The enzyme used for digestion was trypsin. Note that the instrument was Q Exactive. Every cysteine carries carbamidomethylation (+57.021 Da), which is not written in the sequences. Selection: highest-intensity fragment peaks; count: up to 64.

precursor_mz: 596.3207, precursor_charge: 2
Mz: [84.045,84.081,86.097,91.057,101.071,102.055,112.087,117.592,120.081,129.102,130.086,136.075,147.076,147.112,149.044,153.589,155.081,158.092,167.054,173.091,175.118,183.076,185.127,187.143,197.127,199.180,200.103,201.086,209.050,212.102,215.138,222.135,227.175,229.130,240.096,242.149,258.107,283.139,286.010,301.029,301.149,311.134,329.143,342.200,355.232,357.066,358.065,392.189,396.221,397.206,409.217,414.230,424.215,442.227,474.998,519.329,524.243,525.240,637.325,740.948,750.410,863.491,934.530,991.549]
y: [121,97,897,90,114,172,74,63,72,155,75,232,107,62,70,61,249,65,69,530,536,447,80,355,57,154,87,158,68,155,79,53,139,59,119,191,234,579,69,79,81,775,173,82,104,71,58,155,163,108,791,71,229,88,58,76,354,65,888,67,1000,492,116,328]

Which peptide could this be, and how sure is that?
EAGALLLDYAR [0.99]

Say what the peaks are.
175.118	y1
409.217	y3
524.243	y4
637.325	y5
750.410	y6
863.491	y7
934.530	y8
991.549	y9
201.086	b2
258.107	b3
329.143	b4
442.227	b5
158.092	y1-NH3
229.130	y2-NH3
392.189	y3-NH3
183.076	b2-H2O
240.096	b3-H2O
311.134	b4-H2O
424.215	b5-H2O
102.055	a1
173.091	a2
301.149	a4
414.230	a5
185.127	internal AL
199.180	internal LL-CO
200.103	internal AGA
227.175	internal LL
242.149	internal GAL
342.200	internal LLD
355.232	internal GALL
84.045	imm E-H2O
86.097	imm L/I
112.087	imm R-NH3
136.075	imm Y